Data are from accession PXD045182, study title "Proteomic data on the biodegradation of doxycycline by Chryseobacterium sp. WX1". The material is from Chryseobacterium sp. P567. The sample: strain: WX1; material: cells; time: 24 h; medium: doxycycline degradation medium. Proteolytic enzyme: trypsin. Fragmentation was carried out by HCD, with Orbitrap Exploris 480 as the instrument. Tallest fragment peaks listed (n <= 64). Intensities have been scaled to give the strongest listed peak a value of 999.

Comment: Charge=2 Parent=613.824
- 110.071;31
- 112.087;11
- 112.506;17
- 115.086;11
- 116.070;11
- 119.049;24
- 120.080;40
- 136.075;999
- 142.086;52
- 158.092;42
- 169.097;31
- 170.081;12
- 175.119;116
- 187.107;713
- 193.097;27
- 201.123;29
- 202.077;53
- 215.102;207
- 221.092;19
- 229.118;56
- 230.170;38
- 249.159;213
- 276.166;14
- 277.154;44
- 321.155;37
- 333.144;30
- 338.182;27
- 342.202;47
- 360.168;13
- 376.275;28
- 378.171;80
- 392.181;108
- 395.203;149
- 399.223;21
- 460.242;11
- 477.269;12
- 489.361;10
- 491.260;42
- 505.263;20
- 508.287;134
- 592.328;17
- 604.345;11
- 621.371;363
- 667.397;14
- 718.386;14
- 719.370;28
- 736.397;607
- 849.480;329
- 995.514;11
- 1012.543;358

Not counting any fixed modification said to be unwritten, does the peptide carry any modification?
Negative.

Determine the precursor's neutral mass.
First m/z − 1.00728, then × 2: 1225.633 Da.

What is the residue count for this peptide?
10 amino acid residues.

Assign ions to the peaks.
- y1 +R, 175.12
- y2 +Y, 338.18
- y3 +G, 395.20
- y4 +L, 508.29
- y5 +L, 621.37
- y6 +D, 736.40
- y7 +I, 849.48
- y8 +Y, 1012.54
- b2 +DV, 215.10
- y1-NH3, 158.09
- y2-NH3, 321.16
- y4-NH3, 491.26
- y5-NH3, 604.35
- y6-H2O, 718.39
- y8-NH3, 995.51
- a2, 187.11
- internal GY-CO, 193.10
- internal ID-CO, 201.12
- internal GY, 221.09
- internal ID, 229.12
- internal YI-CO, 249.16
- internal YI, 277.15
- internal IDL, 342.20
- internal YID, 392.18
- internal DLLG, 399.22
- internal YIDL, 505.26
- R-NH3 immonium, 112.09
- Y immonium, 136.08

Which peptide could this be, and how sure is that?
{"DVYIDLLGYR": 0.99}

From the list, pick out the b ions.
b2.

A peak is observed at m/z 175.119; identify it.
m/z 175.119 = y1; the last residue (R), charge 1+.

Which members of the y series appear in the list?
y1, y2, y3, y4, y5, y6, y7 and y8.